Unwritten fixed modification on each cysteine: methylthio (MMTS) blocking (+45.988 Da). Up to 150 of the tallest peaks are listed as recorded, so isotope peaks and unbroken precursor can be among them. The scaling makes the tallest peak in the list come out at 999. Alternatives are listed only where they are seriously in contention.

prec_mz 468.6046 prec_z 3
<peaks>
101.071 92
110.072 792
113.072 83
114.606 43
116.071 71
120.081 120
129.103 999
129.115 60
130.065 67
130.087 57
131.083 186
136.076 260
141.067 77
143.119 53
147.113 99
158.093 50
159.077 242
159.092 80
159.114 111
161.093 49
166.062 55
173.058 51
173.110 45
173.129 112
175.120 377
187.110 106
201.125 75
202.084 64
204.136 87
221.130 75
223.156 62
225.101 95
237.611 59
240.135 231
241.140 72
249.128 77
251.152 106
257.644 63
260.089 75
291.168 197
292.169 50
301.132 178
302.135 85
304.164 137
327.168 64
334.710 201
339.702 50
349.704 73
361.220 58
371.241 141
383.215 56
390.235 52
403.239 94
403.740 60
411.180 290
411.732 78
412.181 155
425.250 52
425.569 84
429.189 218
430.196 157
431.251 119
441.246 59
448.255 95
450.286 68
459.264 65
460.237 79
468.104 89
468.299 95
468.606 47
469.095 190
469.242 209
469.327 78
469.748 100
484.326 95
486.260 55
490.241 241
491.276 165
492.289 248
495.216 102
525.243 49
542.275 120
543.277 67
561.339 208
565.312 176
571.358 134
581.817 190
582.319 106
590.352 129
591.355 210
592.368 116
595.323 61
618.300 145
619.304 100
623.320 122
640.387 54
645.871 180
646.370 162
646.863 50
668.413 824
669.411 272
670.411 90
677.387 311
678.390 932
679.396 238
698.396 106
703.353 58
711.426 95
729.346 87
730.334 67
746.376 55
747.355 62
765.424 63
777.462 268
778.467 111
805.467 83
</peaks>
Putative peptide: IKEDIHPSLPVR [high]
Mods: none; Chemical formula: C63H106N18O18; Theoretical neutral mass: 1402.7932 Da; Mass error: -0.9 ppm; Explained intensity: 26%; Backbone bonds with an ion: 9 of 11; From protein: Glutamate--tRNA ligase, mitochondrial (MSE1, P48525); Observed mass: 1402.792 Da; Residues the ladder does not order: E3-D4, P10-V11
Identified fragments: y1 175.120, y3 371.241, y4 484.326, y5 571.358, y6 668.413, y6^2 334.710, y7 805.467, y7^2 403.239, y10^2 581.817, y11^2 645.871, b4 486.260, y1-NH3 158.093, b5-H2O^2 291.168, parent^3 468.606, H immonium 110.072, R immonium 129.115, y7^2 M+1 403.740, y10^2 M+1 582.319, y11^2 M+1 646.370, y6 M+1 669.411, y6 M+2 670.411

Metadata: Sample species: Saccharomyces cerevisiae. Percoll-gradient purified mitochondria from YPGlyA-grown cells, guanidine lysis, acetone precipitation, tryptic digestion; Evosep One with Orbitrap Exploris 480, DDA positive mode; searches include phosphoadenosine (HKSTY) and phosphorylation variable modifications. Sample conditions: material: mitochondria; method: Orbitrap Exploris 480, DDA positive mode. Digested with trypsin.